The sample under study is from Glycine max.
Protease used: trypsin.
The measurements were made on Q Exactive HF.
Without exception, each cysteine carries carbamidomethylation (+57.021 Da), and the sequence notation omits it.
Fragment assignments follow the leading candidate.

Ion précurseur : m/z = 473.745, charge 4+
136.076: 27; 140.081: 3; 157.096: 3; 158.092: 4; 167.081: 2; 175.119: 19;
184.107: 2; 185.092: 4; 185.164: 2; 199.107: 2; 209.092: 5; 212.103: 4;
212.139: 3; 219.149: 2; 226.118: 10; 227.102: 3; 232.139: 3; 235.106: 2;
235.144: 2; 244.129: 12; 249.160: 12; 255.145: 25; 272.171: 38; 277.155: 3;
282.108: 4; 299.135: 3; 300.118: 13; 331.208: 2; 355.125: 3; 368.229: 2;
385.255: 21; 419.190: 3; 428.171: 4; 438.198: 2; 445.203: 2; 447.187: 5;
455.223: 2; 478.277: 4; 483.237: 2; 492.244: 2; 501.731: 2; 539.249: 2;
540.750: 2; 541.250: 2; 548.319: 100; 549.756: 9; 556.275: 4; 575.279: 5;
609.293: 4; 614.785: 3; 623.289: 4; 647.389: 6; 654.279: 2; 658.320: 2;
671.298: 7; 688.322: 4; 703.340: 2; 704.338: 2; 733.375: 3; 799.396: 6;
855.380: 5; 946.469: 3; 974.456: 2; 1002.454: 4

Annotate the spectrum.
mz,ion
175.119,y1 +R
272.171,y2 +P
385.255,y3 +L
548.319,y4 +Y
647.389,y5 +V
244.129,b2 +KD
455.223,b4 +PN
671.298,b6 +SE
799.396,b7 +K
492.244,b9++ +PS
549.756,b10++ +D
623.289,b11++ +F
158.092,y1-NH3
255.145,y2-NH3
368.229,y3-NH3
226.118,b2-H2O
227.102,b2-NH3
438.198,b4-NH3
654.279,b6-NH3
483.237,b9-H2O++
540.750,b10-H2O++
157.096,internal PS-CO
167.081,internal PS-H2O
184.107,internal PN-CO
185.092,internal PS
212.103,internal PN
249.160,internal YL-CO
277.155,internal YL
282.108,internal PSD-H2O
299.135,internal PNS
300.118,internal PSD
447.187,internal PSDF
556.275,internal PNSEK
136.076,imm Y
541.250,b10-H2O++ isotope

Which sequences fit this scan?
KDPNSEKPSDFVYLPR, probability 0.99

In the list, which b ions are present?
b2, b4, b6, b7, b9, b10 and b11.

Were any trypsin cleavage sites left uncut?
Total missed: 1 (after K1).

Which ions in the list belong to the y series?
y1, y2, y3, y4 and y5.